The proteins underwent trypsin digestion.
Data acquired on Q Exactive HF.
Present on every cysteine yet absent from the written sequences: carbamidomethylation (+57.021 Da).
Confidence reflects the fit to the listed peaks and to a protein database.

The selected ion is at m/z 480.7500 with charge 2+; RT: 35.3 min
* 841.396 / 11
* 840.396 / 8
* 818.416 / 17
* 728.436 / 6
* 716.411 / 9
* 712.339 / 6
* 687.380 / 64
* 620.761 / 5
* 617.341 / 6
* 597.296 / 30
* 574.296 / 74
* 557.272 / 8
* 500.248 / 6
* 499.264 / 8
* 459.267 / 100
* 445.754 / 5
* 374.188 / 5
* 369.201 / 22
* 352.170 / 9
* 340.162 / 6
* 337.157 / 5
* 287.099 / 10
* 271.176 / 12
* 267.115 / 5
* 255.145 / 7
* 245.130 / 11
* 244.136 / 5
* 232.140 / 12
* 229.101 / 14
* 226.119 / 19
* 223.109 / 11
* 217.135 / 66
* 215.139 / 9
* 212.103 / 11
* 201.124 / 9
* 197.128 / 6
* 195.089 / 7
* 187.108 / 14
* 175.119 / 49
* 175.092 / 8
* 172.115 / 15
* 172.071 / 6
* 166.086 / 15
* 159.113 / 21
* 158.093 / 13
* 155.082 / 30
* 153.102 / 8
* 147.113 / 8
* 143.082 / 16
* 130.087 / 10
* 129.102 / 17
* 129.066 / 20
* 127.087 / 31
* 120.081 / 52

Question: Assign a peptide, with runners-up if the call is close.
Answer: AAMLDGNLR - 99%

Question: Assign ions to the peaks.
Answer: 143.082 = b2, 158.093 = y1-NH3, 175.119 = y1, 271.176 = y2-NH3, 287.099 = internal DGN, 459.267 = y4, 557.272 = y5-NH3, 574.296 = y5, 687.380 = y6, 818.416 = y7

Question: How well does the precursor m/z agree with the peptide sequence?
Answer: The calculated m/z is 480.7502, so the error is -0.4 ppm.

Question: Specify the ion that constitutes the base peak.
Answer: The peak at m/z 459.267 comes from y4, that is, the last 4 residues (GNLR), charge 1+.